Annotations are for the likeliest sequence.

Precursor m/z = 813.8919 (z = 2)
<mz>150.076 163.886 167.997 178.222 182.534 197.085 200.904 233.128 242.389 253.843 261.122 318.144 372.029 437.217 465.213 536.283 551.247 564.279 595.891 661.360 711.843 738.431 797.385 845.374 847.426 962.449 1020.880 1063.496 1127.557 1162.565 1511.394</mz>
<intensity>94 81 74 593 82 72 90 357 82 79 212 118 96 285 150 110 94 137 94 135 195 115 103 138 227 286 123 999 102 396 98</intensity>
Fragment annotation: y6 (661.360), y8 +GE (847.426), y9 +D (962.449), y10 +T (1063.496), y11 +V (1162.565), y13 2+ +PY (711.843), b4 (465.213), b5 +V (564.279), a4 (437.217), a5 (536.283), int. PY-CO (233.128), int. PY (261.122), int. GPY (318.144)
Call: FGPYVTDGETNASLR, good
Elemental formula: C71H107N19O25; Calculated monoisotopic mass: 1625.7686 Da; Precursor mass error: +0.4 ppm; Share of listed intensity explained: 62%; Bonds covered: 6 of 14; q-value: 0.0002

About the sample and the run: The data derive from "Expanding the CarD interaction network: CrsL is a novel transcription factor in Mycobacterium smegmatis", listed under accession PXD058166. The sample material stems from Mycolicibacterium smegmatis. Conditions of this sample: material: cells; genotype: CarD-FLAG; treatment: anhydrotetracycline induction; dose: 1 ng/mL anhydrotetracycline; time: exponential phase (6 h); medium: Middlebrook 7H9 with 0.2% glycerol and 0.05% Tween 80; extract: anti-FLAG immunoprecipitation eluate. The digest was prepared with trypsin. Instrument: Orbitrap Fusion Lumos; fragmentation: HCD.